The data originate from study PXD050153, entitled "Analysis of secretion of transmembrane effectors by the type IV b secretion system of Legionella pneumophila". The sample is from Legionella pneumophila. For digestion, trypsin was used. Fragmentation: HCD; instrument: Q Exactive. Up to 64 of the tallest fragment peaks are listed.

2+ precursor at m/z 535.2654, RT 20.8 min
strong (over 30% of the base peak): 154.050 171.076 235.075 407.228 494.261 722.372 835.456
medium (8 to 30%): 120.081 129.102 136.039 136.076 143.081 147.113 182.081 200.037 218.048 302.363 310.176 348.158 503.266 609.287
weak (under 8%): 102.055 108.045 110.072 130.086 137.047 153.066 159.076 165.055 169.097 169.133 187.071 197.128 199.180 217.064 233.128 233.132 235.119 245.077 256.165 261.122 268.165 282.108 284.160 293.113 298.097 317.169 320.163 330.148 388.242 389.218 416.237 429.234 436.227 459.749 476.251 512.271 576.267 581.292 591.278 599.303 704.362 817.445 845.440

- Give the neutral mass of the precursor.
  The neutral mass is 1068.516 Da, from (m/z − 1.00728) × 2.

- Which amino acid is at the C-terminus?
  That is lysine (K).

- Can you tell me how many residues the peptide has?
  Number of residues: 9.

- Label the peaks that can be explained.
  * 147.113 = y1 +K
* 310.176 = y2 +Y
* 407.228 = y3 +P
* 494.261 = y4 +S
* 609.287 = y5 +D
* 722.372 = y6 +L
* 835.456 = y7 +L
* 235.075 = b2 +SM[Oxidation]
* 348.158 = b3 +L
* 576.267 = b5 +LD
* 129.102 = y1-H2O
* 130.086 = y1-NH3
* 389.218 = y3-H2O
* 476.251 = y4-H2O
* 591.278 = y5-H2O
* 704.362 = y6-H2O
* 817.445 = y7-H2O
* 171.076 = b2-CH4SO
* 217.064 = b2-H2O
* 284.160 = b3-CH4SO
* 330.148 = b3-H2O
* 512.271 = b5-CH4SO
* 599.303 = b6-CH4SO
* 320.163 = a3
* 503.266 = precursor-CH4SO++
* 233.128 = internal PY-CO
* 261.122 = internal PY
* 429.234 = internal LLDS
* 136.076 = immonium Y

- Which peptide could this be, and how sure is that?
  - SM[Oxidation]LLDSPYK, 0.99

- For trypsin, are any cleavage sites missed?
  None were missed.